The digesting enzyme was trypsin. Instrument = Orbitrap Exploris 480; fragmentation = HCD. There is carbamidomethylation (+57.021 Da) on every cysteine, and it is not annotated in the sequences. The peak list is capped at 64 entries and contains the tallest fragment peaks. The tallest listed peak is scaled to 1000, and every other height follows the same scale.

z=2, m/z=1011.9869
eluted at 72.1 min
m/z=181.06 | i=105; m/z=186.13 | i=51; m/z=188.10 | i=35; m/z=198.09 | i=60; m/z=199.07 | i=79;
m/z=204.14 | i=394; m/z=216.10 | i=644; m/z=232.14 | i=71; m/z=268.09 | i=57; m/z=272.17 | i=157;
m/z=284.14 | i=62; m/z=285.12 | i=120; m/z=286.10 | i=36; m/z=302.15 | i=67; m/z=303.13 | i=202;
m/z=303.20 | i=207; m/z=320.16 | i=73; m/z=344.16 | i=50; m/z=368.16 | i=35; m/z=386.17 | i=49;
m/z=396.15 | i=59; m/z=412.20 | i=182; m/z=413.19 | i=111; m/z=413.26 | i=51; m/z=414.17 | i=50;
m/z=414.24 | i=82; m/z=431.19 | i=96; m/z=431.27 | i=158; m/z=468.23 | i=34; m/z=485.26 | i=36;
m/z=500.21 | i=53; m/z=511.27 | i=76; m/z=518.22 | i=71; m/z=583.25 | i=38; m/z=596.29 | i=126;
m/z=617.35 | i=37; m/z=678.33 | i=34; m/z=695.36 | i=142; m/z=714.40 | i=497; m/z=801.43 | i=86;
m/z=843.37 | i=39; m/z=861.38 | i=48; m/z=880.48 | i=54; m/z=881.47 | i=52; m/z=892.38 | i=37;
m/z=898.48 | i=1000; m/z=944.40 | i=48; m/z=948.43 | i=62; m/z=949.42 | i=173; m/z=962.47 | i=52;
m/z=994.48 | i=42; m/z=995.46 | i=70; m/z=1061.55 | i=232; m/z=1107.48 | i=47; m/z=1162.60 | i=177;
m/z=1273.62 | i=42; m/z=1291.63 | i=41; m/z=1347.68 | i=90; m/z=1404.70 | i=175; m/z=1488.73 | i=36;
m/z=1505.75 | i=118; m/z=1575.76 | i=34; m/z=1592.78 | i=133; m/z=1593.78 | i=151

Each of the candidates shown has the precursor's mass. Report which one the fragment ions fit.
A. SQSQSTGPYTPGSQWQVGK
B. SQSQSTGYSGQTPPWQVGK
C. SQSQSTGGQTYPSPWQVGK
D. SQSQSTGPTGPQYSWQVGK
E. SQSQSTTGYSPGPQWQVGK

SQSQSTGGQTYPSPWQVGK, candidate C.

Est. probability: 0.99
What each peak is:
- y2, 204.14
- y3, 303.20
- y4, 431.27
- y5, 617.35
- y6, 714.40
- y7, 801.43
- y8, 898.48
- y9, 1061.55
- y10, 1162.60
- y12, 1347.68
- y13, 1404.70
- y14, 1505.75
- y15, 1592.78
- b2, 216.10
- b3, 303.13
- b4, 431.19
- b5, 518.22
- b9, 861.38
- y2-H2O, 186.13
- y4-H2O, 413.26
- y4-NH3, 414.24
- y11-NH3, 1273.62
- y14-NH3, 1488.73
- y15-NH3, 1575.76
- b2-H2O, 198.09
- b2-NH3, 199.07
- b3-H2O, 285.12
- b3-NH3, 286.10
- b4-H2O, 413.19
- b4-NH3, 414.17
- b5-H2O, 500.21
- b9-H2O, 843.37
- b11-H2O, 1107.48
- a2, 188.10
- internal-PW, 284.14
- internal-QSQ, 344.16
- internal-PWQ, 412.20
- internal-PSPW, 468.23
- internal-PWQV, 511.27
- internal-PSPWQ, 596.29
- internal-PSPWQV, 695.36
- y15 M+1, 1593.78